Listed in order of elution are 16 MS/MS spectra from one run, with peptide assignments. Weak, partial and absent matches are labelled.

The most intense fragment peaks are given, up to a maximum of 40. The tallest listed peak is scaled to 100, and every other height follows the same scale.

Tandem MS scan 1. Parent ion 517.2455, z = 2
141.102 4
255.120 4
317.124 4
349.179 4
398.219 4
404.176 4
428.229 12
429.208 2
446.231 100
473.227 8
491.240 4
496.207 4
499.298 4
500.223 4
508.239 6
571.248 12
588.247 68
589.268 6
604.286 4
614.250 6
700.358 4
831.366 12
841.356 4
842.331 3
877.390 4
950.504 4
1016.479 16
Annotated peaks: b3+ 317.124; y3+ 349.179; y4-NH3+ 429.208; y4+ 446.231; b4+ 473.227; int MRDP 500.223; prec-H2O++ 508.239; b5+ 588.247; y7-NH3+ 831.366; b8-H2O+ 841.356; b8-NH3+ 842.331
Possible peptides: {"NAMRDPSSR": "secure"}
Formula: C39H68N16O15S
Matched intensity: 69%
Backbone bonds with an ion: 4 of 8
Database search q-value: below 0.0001
Source protein: Meprin A subunit alpha (Mep1a, P28825)
Order not shown by the fragments: N1-M3, S7-R9

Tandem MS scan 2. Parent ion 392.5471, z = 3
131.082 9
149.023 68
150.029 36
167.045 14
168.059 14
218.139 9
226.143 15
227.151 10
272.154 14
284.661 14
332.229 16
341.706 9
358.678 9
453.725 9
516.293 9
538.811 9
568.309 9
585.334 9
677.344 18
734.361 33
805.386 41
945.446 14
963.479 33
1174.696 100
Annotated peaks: y3+ 332.229; y7-H2O++ 358.678; y9++ 453.725; b7-H2O+ 568.309; y6+ 677.344; y7+ 734.361; y10-H2O+ 945.446; y10+ 963.479
Possible peptides: {"VLGTAGSEEGKK": "probable"}
Formula: C49H86N14O19
Matched intensity: 27%
Backbone bonds with an ion: 5 of 11
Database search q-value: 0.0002
Source protein: Quinone oxidoreductase (Cryz, P47199)
Order not shown by the fragments: V1-L2, T4-A5, S7-E9, G10-K12

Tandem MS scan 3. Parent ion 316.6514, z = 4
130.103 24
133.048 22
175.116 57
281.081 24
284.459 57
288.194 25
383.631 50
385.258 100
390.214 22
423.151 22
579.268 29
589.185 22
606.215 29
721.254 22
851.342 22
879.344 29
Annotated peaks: y1+ 175.116; b6++ 383.631; y3+ 385.258; b5-NH3+ 589.185; b5+ 606.215; a7+ 851.342; b7+ 879.344
Possible peptides: {"C[+57.0215]GNHHC[+57.0215]IPLR": "probable"}
Formula: C51H82N20O14S2
Matched intensity: 56%
Backbone bonds with an ion: 4 of 9
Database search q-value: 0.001
Source protein: Low-density lipoprotein receptor-related protein 2 (Lrp2, A2ARV4)
Order not shown by the fragments: C1-H5, P8-L9

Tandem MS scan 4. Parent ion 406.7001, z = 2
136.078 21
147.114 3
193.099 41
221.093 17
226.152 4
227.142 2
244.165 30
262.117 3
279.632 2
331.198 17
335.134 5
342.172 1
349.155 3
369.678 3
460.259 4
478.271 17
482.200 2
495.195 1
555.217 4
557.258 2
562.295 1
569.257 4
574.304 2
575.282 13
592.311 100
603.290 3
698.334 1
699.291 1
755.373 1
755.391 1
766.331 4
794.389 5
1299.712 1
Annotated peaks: imm Y 136.078; y1+ 147.114; a2+ 193.099; b2+ 221.093; y2-NH3+ 227.142; y2+ 244.165; int NF 262.117; y3+ 331.198; b3+ 335.134; y6-NH3++ 369.678; y4-H2O+ 460.259; y4+ 478.271; b4+ 482.200; y5-H2O+ 574.304; y5-NH3+ 575.282; y5+ 592.311; y6+ 755.373
Possible peptides: {"GYNFSPK": "secure"}
Formula: C38H53N9O11
Matched intensity: 88%
Backbone bonds with an ion: 6 of 6
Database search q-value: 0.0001
Source protein: Glutathione hydrolase 1 proenzyme (Ggt1, Q60928)
Order not shown by the fragments: none

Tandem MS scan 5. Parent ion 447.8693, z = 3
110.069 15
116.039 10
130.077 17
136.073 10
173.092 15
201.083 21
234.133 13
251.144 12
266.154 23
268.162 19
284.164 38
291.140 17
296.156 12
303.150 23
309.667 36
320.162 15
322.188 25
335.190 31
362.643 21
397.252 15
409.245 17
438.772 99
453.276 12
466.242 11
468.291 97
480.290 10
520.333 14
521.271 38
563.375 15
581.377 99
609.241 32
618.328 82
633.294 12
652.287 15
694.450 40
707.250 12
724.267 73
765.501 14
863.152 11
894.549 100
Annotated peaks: imm Y 136.073; b2-NH3+ 303.150; y5++ 309.667; y3+ 335.190; b5++ 362.643; y4+ 521.271; b4+ 609.241; y5+ 618.328; b5-NH3+ 707.250; b5+ 724.267
Possible peptides: {"YREC[+57.0215]DPWTSK": "probable"}
Formula: C58H84N16O19S
Matched intensity: 30%
Backbone bonds with an ion: 4 of 9
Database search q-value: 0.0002
Source protein: Sodium-coupled monocarboxylate transporter 1 (Slc5a8, Q8BYF6)
Order not shown by the fragments: Y1-C4, T8-K10

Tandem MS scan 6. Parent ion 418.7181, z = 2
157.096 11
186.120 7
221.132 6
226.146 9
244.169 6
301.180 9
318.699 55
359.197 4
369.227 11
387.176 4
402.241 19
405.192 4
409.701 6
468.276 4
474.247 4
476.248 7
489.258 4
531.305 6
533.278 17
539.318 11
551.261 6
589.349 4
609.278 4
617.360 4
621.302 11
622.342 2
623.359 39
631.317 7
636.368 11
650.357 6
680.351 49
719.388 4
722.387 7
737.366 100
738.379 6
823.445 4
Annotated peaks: b2+ 157.096; y2+ 244.169; y4+ 402.241; y5+ 533.278; y6+ 680.351; y7+ 737.366
Possible peptides: {"VGFMTGPK": "secure"}
Formula: C38H61N9O10S
Matched intensity: 43%
Backbone bonds with an ion: 5 of 7
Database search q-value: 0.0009
Source protein: Kynurenine/alpha-aminoadipate aminotransferase, mitochondrial (Aadat, Q9WVM8)
Order not shown by the fragments: T5-G6, P7-K8

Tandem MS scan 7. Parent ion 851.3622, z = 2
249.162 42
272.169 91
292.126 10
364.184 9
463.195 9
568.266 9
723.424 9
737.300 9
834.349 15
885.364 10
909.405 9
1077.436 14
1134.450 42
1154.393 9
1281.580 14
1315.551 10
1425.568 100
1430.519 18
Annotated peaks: a2+ 249.162; y2+ 272.169; b3+ 364.184; b5+ 568.266; y7+ 834.349; y9+ 1077.436; y10+ 1134.450; b12+ 1315.551; y13+ 1425.568
Possible peptides: {"YISGFGNEC[+57.0215]ASEDPR": "secure"}
Formula: C71H104N20O27S
Matched intensity: 77%
Backbone bonds with an ion: 7 of 14
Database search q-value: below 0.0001
Source protein: Homogentisate 1,2-dioxygenase (Hgd, O09173)
Order not shown by the fragments: Y1-I2, G4-F5, N7-E8, C9-E12, P14-R15

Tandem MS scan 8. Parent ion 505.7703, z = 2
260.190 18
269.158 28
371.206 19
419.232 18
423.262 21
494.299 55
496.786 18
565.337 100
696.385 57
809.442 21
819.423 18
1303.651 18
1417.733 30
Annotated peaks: int AAYL 419.232; y3+ 423.262; y4+ 494.299; y5+ 565.337; y6+ 696.385
Possible peptides: {"GGSLMAAYLK": "probable"}
Formula: C45H75N11O13S
Matched intensity: 60%
Backbone bonds with an ion: 4 of 9
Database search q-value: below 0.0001
Source protein: Sodium/myo-inositol cotransporter 2 (Slc5a11, Q8K0E3)
Order not shown by the fragments: G1-L4, Y8-K10

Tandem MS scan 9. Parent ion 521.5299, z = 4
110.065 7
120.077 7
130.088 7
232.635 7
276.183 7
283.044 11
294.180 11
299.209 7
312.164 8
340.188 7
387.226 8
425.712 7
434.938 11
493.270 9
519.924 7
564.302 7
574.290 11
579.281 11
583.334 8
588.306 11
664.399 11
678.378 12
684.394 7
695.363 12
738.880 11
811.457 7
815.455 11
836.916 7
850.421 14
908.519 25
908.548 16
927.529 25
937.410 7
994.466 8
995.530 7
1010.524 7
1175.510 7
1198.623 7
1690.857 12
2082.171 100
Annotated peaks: y1-NH3+ 130.088; y2+ 294.180; b10-H2O++ 579.281; y6+ 664.399; b6+ 678.378; y7+ 811.457; b15-H2O++ 836.916; y8+ 908.519; b15+ 1690.857
Possible peptides: {"RLGHVDQMTHPFGLTVFK": "probable"}
Formula: C95H147N27O24S
Matched intensity: 21%
Backbone bonds with an ion: 6 of 17
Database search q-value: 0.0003
Source protein: Low-density lipoprotein receptor-related protein 2 (Lrp2, A2ARV4)
Order not shown by the fragments: R1-D6, Q7-H10, G13-T15, F17-K18

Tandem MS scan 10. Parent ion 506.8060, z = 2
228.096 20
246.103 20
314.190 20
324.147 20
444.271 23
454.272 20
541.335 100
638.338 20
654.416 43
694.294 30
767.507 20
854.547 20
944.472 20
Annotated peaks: b3-H2O+ 228.096; b5-H2O+ 454.272; y5+ 541.335; y6+ 654.416; y7+ 767.507; y8+ 854.547
Possible peptides: {"TGSLLPSLPK": "probable"}
Formula: C46H81N11O14
Matched intensity: 59%
Backbone bonds with an ion: 4 of 9
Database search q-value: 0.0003
Source protein: Low-density lipoprotein receptor-related protein 2 (Lrp2, A2ARV4)
Order not shown by the fragments: T1-G2, P6-K10

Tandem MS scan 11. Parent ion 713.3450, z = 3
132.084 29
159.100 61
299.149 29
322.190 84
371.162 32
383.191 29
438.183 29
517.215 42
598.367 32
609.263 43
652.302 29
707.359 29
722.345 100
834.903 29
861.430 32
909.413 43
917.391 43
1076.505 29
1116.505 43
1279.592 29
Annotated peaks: y2+ 322.190; y5+ 609.263; y6+ 722.345; b8+ 909.413; b10-NH3+ 1076.505; y9+ 1116.505
Possible peptides: {"ALWTNDHALAWHLGDDFR": "probable"}
Formula: C98H136N28O27
Matched intensity: 42%
Backbone bonds with an ion: 5 of 17
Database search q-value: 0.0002
Source protein: Sushi domain-containing protein 2 (Susd2, Q9DBX3)
Order not shown by the fragments: A1-A8, A10-H12, G14-D16, F17-R18

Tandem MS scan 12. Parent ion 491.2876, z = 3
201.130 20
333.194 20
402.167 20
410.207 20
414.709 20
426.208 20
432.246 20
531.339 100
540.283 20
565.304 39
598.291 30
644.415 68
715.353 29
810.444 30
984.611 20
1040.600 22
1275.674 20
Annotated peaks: y3+ 333.194; y6+ 644.415; b7+ 715.353; b8-H2O+ 810.444; y9+ 984.611; b10+ 1040.600
Possible peptides: {"VTASENLLLVVASR": "probable"}
Formula: C64H114N18O21
Matched intensity: 37%
Backbone bonds with an ion: 5 of 13
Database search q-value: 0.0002
Source protein: Low-density lipoprotein receptor-related protein 2 (Lrp2, A2ARV4)
Order not shown by the fragments: V1-E5, N6-L7, L9-V10, A12-R14

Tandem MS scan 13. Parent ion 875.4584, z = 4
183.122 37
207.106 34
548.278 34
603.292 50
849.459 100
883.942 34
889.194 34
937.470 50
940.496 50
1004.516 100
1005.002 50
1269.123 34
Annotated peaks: y7+ 849.459; b15++ 883.942; b16++ 940.496; b17++ 1004.516; b23++ 1269.123
Possible peptides: {"SFQHLLQTLNRPDSELQLSTGNGLFVNNDLK": "uncertain"}

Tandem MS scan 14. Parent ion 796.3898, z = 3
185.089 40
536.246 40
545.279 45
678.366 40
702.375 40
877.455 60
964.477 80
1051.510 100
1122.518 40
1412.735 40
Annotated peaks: y5+ 678.366; y7+ 877.455; y8+ 964.477; y9+ 1051.510; b10+ 1122.518; y12+ 1412.735
Possible peptides: {"MTTEEGNLVFLTSSAQNIEFR": "probable"}
Formula: C103H163N27O36S
Matched intensity: 69%
Backbone bonds with an ion: 6 of 20
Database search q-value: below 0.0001
Source protein: Cubilin (Cubn, Q9JLB4)
Order not shown by the fragments: M1-V9, L11-T12, A15-Q16, N17-R21

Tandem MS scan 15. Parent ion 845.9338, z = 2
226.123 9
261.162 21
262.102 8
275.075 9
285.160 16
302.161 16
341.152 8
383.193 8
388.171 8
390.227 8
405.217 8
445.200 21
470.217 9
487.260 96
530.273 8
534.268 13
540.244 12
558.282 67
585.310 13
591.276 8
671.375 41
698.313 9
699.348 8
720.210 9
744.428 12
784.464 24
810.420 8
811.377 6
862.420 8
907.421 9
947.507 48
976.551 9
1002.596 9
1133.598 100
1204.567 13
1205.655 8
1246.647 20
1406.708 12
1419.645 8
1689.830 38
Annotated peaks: y2+ 261.162; b3+ 285.160; int LNC[+57.0215] 388.171; y4-NH3+ 470.217; y4+ 487.260; y5+ 558.282; y6+ 671.375; y7+ 784.464; b7+ 907.421; y8+ 947.507; b9+ 1133.598; y11+ 1406.708
Possible peptides: {"GLNC[+57.0215]IWYIIAPENK": "probable"}
Formula: C78H119N19O21S
Matched intensity: 59%
Backbone bonds with an ion: 7 of 13
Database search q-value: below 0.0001
Source protein: Cubilin (Cubn, Q9JLB4)
Order not shown by the fragments: G1-N3, C4-W6, P11-E12, N13-K14

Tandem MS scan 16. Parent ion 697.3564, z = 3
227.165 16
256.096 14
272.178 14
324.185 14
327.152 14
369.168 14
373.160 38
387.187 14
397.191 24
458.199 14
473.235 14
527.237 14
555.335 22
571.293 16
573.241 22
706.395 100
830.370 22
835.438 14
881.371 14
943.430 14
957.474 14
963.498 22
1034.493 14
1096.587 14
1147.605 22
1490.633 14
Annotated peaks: b3-H2O+ 256.096; int SVAE 387.187; y8-H2O++ 473.235; b6+ 573.241; y6+ 706.395; b8+ 830.370; y7+ 835.438; y8+ 963.498; y10+ 1147.605
Possible peptides: {"DASVAEAWLIAQEPYLASR": "probable"}
Formula: C94H144N24O30
Matched intensity: 46%
Backbone bonds with an ion: 6 of 18
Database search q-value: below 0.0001
Source protein: Spectrin beta chain, erythrocytic (Sptb, P15508)
Order not shown by the fragments: D1-E6, A7-W8, I10-A11, P14-R19

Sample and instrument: Species of origin: Mus musculus. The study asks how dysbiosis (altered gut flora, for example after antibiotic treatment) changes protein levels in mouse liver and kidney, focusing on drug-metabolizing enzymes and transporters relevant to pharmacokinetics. Sample conditions: material: kidney. The proteins were cleaved with trypsin. Tandem mass spectra were obtained on TripleTOF 5600.